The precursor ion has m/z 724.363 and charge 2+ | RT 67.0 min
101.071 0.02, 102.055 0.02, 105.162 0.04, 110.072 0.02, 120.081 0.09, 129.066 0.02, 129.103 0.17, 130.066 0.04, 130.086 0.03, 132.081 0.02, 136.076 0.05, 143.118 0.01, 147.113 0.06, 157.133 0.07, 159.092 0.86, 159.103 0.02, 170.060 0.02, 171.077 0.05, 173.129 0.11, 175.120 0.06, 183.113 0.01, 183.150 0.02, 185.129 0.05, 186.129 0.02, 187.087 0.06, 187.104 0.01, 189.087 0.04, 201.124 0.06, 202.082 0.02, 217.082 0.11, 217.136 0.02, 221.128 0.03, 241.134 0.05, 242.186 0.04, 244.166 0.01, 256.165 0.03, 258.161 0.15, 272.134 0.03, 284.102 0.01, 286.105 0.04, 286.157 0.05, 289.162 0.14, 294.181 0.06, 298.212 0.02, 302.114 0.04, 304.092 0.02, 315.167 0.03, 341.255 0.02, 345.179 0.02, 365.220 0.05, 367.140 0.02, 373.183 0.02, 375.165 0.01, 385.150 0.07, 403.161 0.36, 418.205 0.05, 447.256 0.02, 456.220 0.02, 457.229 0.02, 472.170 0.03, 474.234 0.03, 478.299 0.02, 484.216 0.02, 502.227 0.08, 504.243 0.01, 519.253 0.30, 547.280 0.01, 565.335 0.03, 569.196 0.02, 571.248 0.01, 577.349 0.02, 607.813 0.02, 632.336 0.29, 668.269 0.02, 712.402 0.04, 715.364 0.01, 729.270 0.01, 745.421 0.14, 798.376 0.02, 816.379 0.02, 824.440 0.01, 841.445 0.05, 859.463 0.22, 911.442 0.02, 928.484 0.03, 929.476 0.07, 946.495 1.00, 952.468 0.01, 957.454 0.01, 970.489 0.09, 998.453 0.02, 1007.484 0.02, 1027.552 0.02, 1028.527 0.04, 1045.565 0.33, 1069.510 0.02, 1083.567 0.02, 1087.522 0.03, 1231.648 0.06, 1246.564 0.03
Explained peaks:
m/z 175.120: y1
m/z 289.162: y2
m/z 418.205: y3
m/z 519.253: y4
m/z 632.336: y5
m/z 745.421: y6
m/z 859.463: y7
m/z 946.495: y8
m/z 1045.565: y9
m/z 1231.648: y10
m/z 217.082: b2
m/z 403.161: b3
m/z 502.227: b4
m/z 929.476: b8
m/z 272.134: y2-NH3
m/z 841.445: y7-H2O
m/z 928.484: y8-H2O
m/z 1027.552: y9-H2O
m/z 607.813: y10-NH3²⁺
m/z 385.150: b3-H2O
m/z 484.216: b4-H2O
m/z 571.248: b5-H2O
m/z 798.376: b7-H2O
m/z 189.087: a2
m/z 375.165: a3
m/z 474.234: a4
m/z 715.364: prec-H2O²⁺
m/z 202.082: int. SN
m/z 258.161: int. WV-CO
m/z 286.157: int. WV
m/z 302.114: int. DW
m/z 315.167: int. SNL
m/z 102.055: immonium E
m/z 159.092: immonium W
ID: TDWVSNLITENR 0.99
Chemical formula: C62H98N18O22
Monoisotopic mass: 1446.7103 Da
Matched intensity: 69%
Cleavages seen: 10 of 11
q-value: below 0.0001

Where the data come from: The sample derives from Maribacter sp. MAR_2009_72. Sample conditions: strain: MAR_2009_72 (DSM 29384); material: cells; medium: HaHa_100V with 0.3 g/L casamino acids; treatment: galactose; dose: 2 g/L; time: harvest at OD600 0.25. Protein cleavage by trypsin. Instrument: Q Exactive HF, HCD.